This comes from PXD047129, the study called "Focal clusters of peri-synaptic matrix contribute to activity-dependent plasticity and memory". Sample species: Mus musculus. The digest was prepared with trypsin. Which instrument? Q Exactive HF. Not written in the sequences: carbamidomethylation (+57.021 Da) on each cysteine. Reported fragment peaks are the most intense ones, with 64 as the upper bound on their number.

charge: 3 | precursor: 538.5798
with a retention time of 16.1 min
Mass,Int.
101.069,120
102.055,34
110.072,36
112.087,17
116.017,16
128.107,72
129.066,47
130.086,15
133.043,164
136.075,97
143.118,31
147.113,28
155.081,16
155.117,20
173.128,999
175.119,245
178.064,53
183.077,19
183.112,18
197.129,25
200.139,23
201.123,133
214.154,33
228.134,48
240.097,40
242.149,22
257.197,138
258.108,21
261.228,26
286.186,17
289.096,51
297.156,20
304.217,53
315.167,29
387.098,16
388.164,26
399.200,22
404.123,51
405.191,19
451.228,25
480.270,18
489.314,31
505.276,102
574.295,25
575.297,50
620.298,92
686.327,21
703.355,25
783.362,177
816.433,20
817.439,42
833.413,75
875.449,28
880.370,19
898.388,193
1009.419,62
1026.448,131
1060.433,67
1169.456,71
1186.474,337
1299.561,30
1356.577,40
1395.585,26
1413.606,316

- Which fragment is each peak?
  175.119 y1, 505.276 y4, 620.298 y5, 783.362 y6, 898.388 y7, 1026.448 y8, 1186.474 y9, 1299.561 y10, 1356.577 y11, 1413.606 y12, 201.123 b2, 315.167 b4, 286.186 y2-NH3, 880.370 y7-H2O, 1009.419 y8-NH3, 1169.456 y9-NH3, 1395.585 y12-H2O, 183.112 b2-H2O, 297.156 b4-H2O, 173.128 a2, 228.134 internal GGI, 289.096 internal CQ, 388.164 internal GGIC, 404.123 internal CQD, 112.087 R-NH3 immonium, 133.043 C(cam) immonium, 136.075 Y immonium

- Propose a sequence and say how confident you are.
  TVGGICQDYDSDKR [0.99]

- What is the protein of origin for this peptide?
  Copine-6 (Cpne6, Q9Z140), residues 343 to 356.